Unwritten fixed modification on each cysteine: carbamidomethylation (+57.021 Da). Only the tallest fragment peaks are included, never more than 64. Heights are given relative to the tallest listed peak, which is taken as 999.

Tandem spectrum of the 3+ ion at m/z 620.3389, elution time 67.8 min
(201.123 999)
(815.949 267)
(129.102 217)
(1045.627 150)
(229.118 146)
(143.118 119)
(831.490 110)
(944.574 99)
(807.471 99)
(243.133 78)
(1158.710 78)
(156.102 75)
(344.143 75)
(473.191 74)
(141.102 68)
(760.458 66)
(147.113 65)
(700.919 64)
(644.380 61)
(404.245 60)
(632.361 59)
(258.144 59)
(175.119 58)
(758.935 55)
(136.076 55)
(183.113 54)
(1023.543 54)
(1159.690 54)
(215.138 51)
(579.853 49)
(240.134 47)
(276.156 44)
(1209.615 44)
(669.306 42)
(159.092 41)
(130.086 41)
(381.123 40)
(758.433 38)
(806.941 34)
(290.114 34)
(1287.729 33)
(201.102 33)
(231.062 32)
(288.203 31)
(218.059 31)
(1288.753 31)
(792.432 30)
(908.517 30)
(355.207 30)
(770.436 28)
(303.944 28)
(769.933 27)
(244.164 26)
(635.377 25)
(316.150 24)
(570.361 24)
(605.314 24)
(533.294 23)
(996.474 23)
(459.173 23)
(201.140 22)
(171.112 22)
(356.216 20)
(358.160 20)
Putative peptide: DIDDLELTLAKVEKEK
Match probability: 99%
Modified residues: none; Elemental formula: C81H139N19O30; Monoisotopic mass: 1857.9935 Da; Explained intensity: 72%; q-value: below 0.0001; Precursor neutral mass: 1857.995 Da; Residues the ladder does not order: D1-I2
Identified fragments: 147.113 y1, 276.156 y2, 404.245 y3, 533.294 y4, 632.361 y5, 760.458 y6, 831.490 y7, 944.574 y8, 1045.627 y9, 1158.710 y10, 579.853 y10(2+), 644.380 y11(2+), 700.919 y12(2+), 758.433 y13(2+), 815.949 y14(2+), 229.118 b2, 344.143 b3, 459.173 b4, 792.432 b14(2+), 129.102 y1-18, 130.086 y1-17, 258.144 y2-18, 635.377 y11-18(2+), 806.941 y14-18(2+), 605.314 b11-18(2+), 201.123 a2, 316.150 a3, 215.138 internal LT, 231.062 internal DD, 243.133 internal LE, 356.216 internal LEL, 358.160 internal DLE, 473.191 internal DDLE, 758.935 y13(2+)+i
Apparently also in the isolation window: GIGCYVWDTPEILHAK, 3+, precursor 620.31. Ions: 171.112 b2, 355.207 y3, 807.471 y7, 908.517 y8, 1023.543 y9

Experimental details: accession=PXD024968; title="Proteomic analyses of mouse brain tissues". Sample source (organism): Mus musculus. enzyme=trypsin. Recorded with HCD fragmentation (instrument: Q Exactive HF).